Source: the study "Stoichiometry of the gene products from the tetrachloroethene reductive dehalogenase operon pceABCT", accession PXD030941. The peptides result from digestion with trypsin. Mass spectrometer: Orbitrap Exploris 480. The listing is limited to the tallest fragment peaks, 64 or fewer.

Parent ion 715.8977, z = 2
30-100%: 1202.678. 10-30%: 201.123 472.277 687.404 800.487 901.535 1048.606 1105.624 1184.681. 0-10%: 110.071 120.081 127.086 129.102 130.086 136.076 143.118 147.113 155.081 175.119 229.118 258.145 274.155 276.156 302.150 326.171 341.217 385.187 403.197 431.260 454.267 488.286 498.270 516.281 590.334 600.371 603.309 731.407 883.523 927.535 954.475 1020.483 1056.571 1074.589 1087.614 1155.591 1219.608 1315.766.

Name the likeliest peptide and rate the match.
DLPGFTISKPVEK [99%]

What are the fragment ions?
y(11) = 1202.678 | y(10) = 1105.624 | y(8) = 901.535 | y(6) = 687.404 | y(4) = 472.277 | a(2) = 201.123 | y(7) = 800.487 | y(9) = 1048.606 | int(PG) = 155.081 | int(PGF) = 302.150 | b(10) = 1056.571 | y(1)-H2O = 129.102 | imm(F) = 120.081 | int(PGFT) = 403.197 | y(5) = 600.371 | y(1) = 147.113 | y(12) = 1315.766 | y(10)-H2O = 1087.614 | int(PGFTI) = 516.281 | b(2) = 229.118 | y(2) = 276.156 | y(2)-H2O = 258.145 | y(1)-NH3 = 130.086 | b(3) = 326.171 | y(4)-H2O = 454.267 | int(PG-CO) = 127.086 | y(8)-H2O = 883.523

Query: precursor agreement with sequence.
The calculated value is m/z 715.8981, and the resulting error is -0.6 ppm.